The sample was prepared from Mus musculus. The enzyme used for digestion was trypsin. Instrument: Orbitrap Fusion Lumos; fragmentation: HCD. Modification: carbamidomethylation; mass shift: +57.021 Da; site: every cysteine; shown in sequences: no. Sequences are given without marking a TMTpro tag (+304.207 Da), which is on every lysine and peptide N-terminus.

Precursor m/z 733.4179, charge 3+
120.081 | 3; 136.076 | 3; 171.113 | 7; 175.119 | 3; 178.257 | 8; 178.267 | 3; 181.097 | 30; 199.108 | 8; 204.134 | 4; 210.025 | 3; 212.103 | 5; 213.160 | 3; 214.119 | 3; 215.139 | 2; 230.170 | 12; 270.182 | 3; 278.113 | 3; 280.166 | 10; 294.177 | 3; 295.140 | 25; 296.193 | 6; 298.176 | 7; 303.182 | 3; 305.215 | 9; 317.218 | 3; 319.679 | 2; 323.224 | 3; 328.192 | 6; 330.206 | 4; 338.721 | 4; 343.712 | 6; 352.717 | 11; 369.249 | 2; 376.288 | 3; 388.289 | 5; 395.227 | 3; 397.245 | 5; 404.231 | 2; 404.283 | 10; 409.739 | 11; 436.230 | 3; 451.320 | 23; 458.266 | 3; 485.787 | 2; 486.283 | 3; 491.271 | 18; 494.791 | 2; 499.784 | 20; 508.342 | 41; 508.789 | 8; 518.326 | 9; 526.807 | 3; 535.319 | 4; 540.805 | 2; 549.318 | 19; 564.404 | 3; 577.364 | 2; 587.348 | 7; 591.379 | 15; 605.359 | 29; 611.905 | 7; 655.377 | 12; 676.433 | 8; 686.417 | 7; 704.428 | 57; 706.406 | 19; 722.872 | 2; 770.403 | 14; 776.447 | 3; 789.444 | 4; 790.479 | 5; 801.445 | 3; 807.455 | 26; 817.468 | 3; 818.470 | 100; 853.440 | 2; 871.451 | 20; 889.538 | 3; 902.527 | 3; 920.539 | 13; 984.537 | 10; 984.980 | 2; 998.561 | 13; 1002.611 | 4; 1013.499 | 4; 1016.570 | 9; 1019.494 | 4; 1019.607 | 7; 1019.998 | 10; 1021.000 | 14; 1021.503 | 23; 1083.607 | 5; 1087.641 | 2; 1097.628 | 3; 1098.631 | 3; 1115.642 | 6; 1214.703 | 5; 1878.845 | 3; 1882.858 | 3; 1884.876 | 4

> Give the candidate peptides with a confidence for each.
VNSVNPTVVLTDM[Oxidation]GK, probability 0.99

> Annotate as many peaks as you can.
171.113 = internal PT-CO; 181.097 = internal PT-H2O; 199.108 = internal PT; 212.103 = internal NP; 213.160 = internal VL; 214.119 = internal VN; 215.139 = internal LT; 280.166 = internal PTV-H2O; 296.193 = y3-CH4SO^2; 298.176 = internal PTV; 305.215 = intact tag; 319.679 = y3-NH3^2; 328.192 = y3^2; 376.288 = a1; 397.245 = internal PTVV; 404.231 = y5-CH4SO^2; 404.283 = b1; 436.230 = y5^2; 451.320 = y1; 508.342 = y2; 518.326 = b2; 577.364 = a3; 587.348 = b3-H2O; 591.379 = y3-CH4SO; 605.359 = b3; 655.377 = y3; 676.433 = a4; 686.417 = b4-H2O; 704.428 = b4; 706.406 = y4-CH4SO; 770.403 = y4; 790.479 = a5; 801.445 = b5-NH3; 807.455 = y5-CH4SO; 818.470 = b5; 853.440 = y5-H2O; 871.451 = y5; 920.539 = y6-CH4SO; 984.537 = y6; 998.561 = b7-H2O; 1016.570 = b7; 1019.607 = y7-CH4SO; 1083.607 = y7; 1087.641 = a8; 1097.628 = b8-H2O; 1098.631 = b8-H2O iso1; 1115.642 = b8; 1214.703 = b9

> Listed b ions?
b1, b2, b3, b4, b5, b7, b8 and b9.

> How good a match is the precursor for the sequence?
The deviation from the calculated m/z of 733.4164 is +2.1 ppm.